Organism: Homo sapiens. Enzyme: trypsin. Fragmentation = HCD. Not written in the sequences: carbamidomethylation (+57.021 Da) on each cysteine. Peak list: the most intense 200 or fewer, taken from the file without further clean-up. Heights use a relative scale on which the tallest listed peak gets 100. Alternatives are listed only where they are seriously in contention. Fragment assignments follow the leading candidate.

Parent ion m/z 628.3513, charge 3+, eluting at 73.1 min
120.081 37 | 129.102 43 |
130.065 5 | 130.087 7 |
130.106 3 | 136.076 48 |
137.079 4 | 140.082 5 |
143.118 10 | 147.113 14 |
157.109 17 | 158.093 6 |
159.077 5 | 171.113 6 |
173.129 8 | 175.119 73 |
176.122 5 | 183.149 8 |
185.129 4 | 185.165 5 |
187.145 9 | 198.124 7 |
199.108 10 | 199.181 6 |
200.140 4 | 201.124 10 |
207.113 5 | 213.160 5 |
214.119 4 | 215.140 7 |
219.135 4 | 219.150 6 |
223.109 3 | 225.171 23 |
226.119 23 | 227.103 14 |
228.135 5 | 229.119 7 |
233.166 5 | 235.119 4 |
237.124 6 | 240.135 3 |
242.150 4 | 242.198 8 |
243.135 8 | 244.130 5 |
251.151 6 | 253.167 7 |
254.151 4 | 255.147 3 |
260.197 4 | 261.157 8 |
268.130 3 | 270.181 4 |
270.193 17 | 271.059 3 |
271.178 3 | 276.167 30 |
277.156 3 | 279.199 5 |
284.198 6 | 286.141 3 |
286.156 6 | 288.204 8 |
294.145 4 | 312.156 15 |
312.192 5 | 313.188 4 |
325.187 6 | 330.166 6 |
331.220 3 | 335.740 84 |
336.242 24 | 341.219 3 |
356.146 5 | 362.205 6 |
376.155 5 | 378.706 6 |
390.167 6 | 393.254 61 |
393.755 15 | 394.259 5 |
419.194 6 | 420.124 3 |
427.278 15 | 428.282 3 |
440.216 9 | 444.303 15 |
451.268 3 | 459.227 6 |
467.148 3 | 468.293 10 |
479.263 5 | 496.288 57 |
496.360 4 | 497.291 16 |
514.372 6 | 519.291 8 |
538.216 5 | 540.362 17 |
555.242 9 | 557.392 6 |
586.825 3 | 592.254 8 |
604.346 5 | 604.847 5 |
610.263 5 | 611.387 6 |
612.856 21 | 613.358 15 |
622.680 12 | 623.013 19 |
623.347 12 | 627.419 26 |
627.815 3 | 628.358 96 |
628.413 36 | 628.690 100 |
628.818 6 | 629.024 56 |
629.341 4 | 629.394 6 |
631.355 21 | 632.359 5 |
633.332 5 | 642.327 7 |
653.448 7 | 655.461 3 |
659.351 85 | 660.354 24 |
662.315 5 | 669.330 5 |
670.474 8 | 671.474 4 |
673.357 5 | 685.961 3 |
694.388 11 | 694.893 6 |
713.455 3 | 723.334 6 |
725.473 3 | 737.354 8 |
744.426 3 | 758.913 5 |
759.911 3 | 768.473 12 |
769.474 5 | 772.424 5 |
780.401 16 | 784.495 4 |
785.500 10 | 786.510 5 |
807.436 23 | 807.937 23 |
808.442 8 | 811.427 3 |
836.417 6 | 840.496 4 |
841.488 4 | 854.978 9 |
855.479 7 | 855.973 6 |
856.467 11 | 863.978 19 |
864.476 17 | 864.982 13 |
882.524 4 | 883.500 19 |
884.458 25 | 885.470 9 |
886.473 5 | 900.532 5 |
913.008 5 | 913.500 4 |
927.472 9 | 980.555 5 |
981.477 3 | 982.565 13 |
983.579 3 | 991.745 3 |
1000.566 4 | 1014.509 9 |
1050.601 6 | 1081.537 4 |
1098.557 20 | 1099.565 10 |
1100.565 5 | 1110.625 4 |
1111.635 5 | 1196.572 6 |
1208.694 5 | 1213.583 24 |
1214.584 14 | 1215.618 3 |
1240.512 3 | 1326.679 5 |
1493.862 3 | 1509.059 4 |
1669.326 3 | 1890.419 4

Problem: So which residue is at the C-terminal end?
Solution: Residue: arginine (R).

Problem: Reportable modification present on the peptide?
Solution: No, none.

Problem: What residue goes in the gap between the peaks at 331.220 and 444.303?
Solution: For a gap of 113.083, the match is leucine or isoleucine (L/I), with residue mass 113.084.

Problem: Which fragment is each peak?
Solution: [(175.119, "y1"), (331.220, "y2"), (444.303, "y3"), (557.392, "y4"), (279.199, "y4²⁺"), (670.474, "y5"), (335.740, "y5²⁺"), (785.500, "y6"), (393.254, "y6²⁺"), (900.532, "y7"), (612.856, "y10²⁺"), (694.388, "y11²⁺"), (758.913, "y12²⁺"), (807.436, "y13²⁺"), (863.978, "y14²⁺"), (270.193, "b2"), (496.288, "b4"), (659.351, "b5"), (378.706, "b6²⁺"), (884.458, "b7"), (1098.557, "b9"), (1213.583, "b10"), (1326.679, "b11"), (854.978, "b14²⁺"), (157.109, "y1-H2O"), (158.093, "y1-NH3"), (427.278, "y3-NH3"), (540.362, "y4-NH3"), (653.448, "y5-NH3"), (768.473, "y6-NH3"), (882.524, "y7-H2O"), (883.500, "y7-NH3"), (982.565, "y8-NH3"), (1110.625, "y9-NH3"), (604.346, "y10-NH3²⁺"), (253.167, "b2-NH3"), (479.263, "b4-NH3"), (240.135, "b4-NH3²⁺"), (642.327, "b5-NH3"), (1081.537, "b9-NH3"), (242.198, "a2"), (468.293, "a4"), (631.355, "a5"), (856.467, "a7"), (622.680, "p-NH3³⁺"), (628.358, "p³⁺"), (198.124, "int PQ-CO"), (199.108, "int PE-CO"), (200.140, "int QV-CO"), (201.124, "int DL-CO"), (226.119, "int PQ"), (227.103, "int PE"), (228.135, "int QV"), (229.119, "int DL"), (325.187, "int PQV"), (390.167, "int PEY"), (440.216, "int PQVD"), (496.360, "int LLLR"), (555.242, "int PQVDD"), (136.076, "immonium Y"), (137.079, "immonium Y isotope"), (176.122, "y1 isotope"), (336.242, "y5²⁺ isotope"), (393.755, "y6²⁺ isotope"), (394.259, "y6²⁺ 2nd isotope"), (428.282, "y3-NH3 isotope"), (497.291, "b4 isotope"), (604.847, "y10-NH3²⁺ isotope"), (613.358, "y10²⁺ isotope"), (623.013, "p-NH3³⁺ isotope"), (623.347, "p-NH3³⁺ 2nd isotope"), (628.690, "p³⁺ isotope"), (629.024, "p³⁺ 2nd isotope"), (632.359, "a5 isotope"), (660.354, "b5 isotope"), (671.474, "y5 isotope"), (694.893, "y11²⁺ isotope"), (769.474, "y6-NH3 isotope"), (786.510, "y6 isotope"), (807.937, "y13²⁺ isotope"), (808.442, "y13²⁺ 2nd isotope"), (855.479, "b14²⁺ isotope"), (855.973, "b14²⁺ 2nd isotope"), (864.476, "y14²⁺ isotope"), (864.982, "y14²⁺ 2nd isotope"), (1099.565, "b9 isotope"), (1100.565, "b9 2nd isotope"), (1111.635, "y9-NH3 isotope"), (1214.584, "b10 isotope")]

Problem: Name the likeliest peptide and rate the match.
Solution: RLPEYPQVDDLLLRR
How sure: highly likely
Could also be: none